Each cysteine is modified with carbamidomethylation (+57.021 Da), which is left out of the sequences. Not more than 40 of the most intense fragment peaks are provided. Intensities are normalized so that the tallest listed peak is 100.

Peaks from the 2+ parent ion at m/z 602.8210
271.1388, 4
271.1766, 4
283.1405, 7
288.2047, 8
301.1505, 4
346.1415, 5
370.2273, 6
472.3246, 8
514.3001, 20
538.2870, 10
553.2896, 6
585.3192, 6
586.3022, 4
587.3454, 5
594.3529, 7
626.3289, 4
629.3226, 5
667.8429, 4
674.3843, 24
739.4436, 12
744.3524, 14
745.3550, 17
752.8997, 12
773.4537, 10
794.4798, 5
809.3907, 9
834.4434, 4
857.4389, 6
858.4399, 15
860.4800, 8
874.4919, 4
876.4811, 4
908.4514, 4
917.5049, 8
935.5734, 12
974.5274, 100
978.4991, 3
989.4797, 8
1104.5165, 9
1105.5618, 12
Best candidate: VMGGSVSDALLR (99%)
PTMs: none; Precursor error: -0.6 ppm; Bond coverage: 9 of 11
Identified fragments:
271.1388, 4 <none>
271.1766, 4 <y2-17>
283.1405, 7 <none>
288.2047, 8 <y2>
301.1505, 4 <internal GGSV>
346.1415, 5 <none>
370.2273, 6 <none>
472.3246, 8 <y4>
514.3001, 20 <none>
538.2870, 10 <none>
553.2896, 6 <y11^2>
585.3192, 6 <none>
586.3022, 4 <none>
587.3454, 5 <y5>
594.3529, 7 <none>
626.3289, 4 <none>
629.3226, 5 <none>
667.8429, 4 <none>
674.3843, 24 <y6>
739.4436, 12 <none>
744.3524, 14 <none>
745.3550, 17 <none>
752.8997, 12 <none>
773.4537, 10 <y7>
794.4798, 5 <none>
809.3907, 9 <none>
834.4434, 4 <none>
857.4389, 6 <none>
858.4399, 15 <none>
860.4800, 8 <y8>
874.4919, 4 <none>
876.4811, 4 <none>
908.4514, 4 <none>
917.5049, 8 <y9>
935.5734, 12 <none>
974.5274, 100 <y10>
978.4991, 3 <none>
989.4797, 8 <none>
1104.5165, 9 <none>
1105.5618, 12 <y11>
Apparently also in the isolation window: VDMLDDPELR (2+), giving b3 346.1415, y4 514.3001, y5 629.3226, y6 744.3524, y7 857.4389

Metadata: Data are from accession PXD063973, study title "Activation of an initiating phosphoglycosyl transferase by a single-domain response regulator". The analysed material came from Myxococcus xanthus DK 1622. Sample conditions: strain: DK1622 background; material: cells. enzyme=trypsin. The spectra come from Orbitrap Exploris 480, and fragmentation was by HCD.